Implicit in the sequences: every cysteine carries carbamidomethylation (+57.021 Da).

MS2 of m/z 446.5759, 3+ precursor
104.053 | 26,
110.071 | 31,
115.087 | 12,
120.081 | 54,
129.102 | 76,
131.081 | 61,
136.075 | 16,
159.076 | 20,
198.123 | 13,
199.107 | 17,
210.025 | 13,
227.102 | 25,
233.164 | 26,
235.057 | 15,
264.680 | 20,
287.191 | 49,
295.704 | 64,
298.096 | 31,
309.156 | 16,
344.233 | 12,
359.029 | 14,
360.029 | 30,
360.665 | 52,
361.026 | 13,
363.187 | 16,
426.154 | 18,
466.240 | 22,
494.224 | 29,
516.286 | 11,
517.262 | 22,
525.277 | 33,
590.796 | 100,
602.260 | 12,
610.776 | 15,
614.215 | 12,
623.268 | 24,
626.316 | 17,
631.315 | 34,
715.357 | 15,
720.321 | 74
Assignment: KKTFLPEMSEK
Probability correct: 0.99
Mods: none
Calculated monoisotopic mass: 1336.7061 Da
Intensity explained: 30%
Bonds covered: 5 of 10
Protein match: NADH dehydrogenase [ubiquinone] 1 alpha subcomplex subunit 10, mitochondrial (NDUFA10, O95299)
Organism: Homo sapiens
Measured neutral mass: 1336.706 Da
Peptide ends: one end was not made by the enzyme
Stretches of unproven order: T3-L5, S9-K11
Fragment matches: 363.187 -> y(3), 494.224 -> y(4), 623.268 -> y(5), 720.321 -> y(6), 360.665 -> y(6)++, 129.102 -> b(2)++, 104.053 -> M immonium, 120.081 -> F immonium

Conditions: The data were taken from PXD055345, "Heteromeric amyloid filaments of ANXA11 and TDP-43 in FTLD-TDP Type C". Material from Homo sapiens was analysed. Conditions of this sample: material: prefrontal cortex, sarkosyl-insoluble filament extract; clinical group: FTLD-TDP type C; extract: sarkosyl-insoluble, chymotrypsin digest; fraction: 3. The enzyme used for digestion was chymotrypsin. Instrument and fragmentation method: Q Exactive Plus, HCD.